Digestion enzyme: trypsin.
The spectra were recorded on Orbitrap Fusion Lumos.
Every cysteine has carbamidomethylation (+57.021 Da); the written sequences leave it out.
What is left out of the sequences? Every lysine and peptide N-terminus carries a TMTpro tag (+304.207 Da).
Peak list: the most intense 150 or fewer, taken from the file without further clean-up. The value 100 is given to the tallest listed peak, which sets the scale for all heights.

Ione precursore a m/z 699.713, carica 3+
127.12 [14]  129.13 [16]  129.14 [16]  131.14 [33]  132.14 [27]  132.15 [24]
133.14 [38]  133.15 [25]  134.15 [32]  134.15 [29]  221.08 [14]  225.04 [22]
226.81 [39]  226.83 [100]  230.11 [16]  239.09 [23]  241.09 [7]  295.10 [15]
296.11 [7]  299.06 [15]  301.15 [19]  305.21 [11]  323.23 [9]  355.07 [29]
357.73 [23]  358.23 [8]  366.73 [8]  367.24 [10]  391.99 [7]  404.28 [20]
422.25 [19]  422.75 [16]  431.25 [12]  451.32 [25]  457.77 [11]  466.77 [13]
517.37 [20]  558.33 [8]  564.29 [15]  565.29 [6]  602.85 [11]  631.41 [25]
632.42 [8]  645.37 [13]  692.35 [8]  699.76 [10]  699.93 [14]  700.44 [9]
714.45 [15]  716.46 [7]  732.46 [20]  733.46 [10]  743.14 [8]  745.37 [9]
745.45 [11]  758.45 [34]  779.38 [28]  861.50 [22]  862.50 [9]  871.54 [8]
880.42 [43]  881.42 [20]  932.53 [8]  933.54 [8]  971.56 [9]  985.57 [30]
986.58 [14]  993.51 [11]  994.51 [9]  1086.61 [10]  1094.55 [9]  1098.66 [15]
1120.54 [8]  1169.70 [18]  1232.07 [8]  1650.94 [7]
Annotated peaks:
y4+ 564.29
y5+ +Q 692.35
y6+ +S 779.38
y7+ +T 880.42
y8+ +L 993.51
y9+ +T 1094.55
b1+ +V 404.28
b2+ +L 517.37
b3+ +N 631.41
b4+ +T 732.46
b5+ +E 861.50
b6+ +A 932.53
b4-H2O+ 714.45
b7-H2O+ 985.57
b8-H2O+ 1086.61
tag ion 305.21
reporter 127.12
reporter 129.13
reporter 129.14
reporter 131.14
reporter 132.14
reporter 132.15
reporter 133.14
reporter 133.15
reporter 134.15
reporter 134.15
y4+ iso1 565.29
b3+ iso1 632.42
b4+ iso1 733.46
b5+ iso1 862.50
y7+ iso1 881.42
y8+ iso1 994.51
Rank 1: VLNTEAATLTSQFNQR 0.99
Calculated monoisotopic mass: 2096.1187 Da; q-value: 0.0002; Residues whose order the peaks leave open: F13-R16